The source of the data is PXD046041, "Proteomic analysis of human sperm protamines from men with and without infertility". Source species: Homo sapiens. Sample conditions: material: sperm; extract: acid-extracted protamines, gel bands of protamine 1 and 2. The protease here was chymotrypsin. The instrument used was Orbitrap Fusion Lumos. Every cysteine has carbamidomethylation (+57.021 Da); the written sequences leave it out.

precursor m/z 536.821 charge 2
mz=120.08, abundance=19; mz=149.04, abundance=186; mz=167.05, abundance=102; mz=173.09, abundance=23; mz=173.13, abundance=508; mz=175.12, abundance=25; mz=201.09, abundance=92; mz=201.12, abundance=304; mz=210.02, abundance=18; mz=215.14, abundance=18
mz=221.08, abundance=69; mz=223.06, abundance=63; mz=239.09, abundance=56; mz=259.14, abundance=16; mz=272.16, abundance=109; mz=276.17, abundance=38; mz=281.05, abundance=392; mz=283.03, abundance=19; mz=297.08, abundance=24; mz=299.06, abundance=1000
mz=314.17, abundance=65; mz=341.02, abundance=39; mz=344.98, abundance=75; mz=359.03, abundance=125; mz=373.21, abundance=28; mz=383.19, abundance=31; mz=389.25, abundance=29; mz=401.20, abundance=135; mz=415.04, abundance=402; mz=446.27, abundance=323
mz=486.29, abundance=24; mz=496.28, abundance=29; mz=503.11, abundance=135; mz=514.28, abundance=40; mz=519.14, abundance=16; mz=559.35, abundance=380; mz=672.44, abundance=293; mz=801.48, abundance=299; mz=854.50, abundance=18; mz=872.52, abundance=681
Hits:
1. SLAEIIGITR [99%]
Mods: none
Monoisotopic mass: 1071.6288 Da
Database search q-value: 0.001
Measured neutral mass: 1071.627 Da
Order not fixed by the main ion series: S1-L2
Fragment ions: 175.12 is y1, 276.17 is y2, 389.25 is y3, 446.27 is y4, 559.35 is y5, 672.44 is y6, 801.48 is y7, 872.52 is y8, 201.12 is b2, 272.16 is b3, 401.20 is b4, 514.28 is b5, 259.14 is y2-NH3, 854.50 is y8-H2O, 383.19 is b4-H2O, 496.28 is b5-H2O, 173.13 is a2, 373.21 is a4, 486.29 is a5, 173.09 is int AE-CO, 201.09 is int AE, 215.14 is int IT, 314.17 is int LAE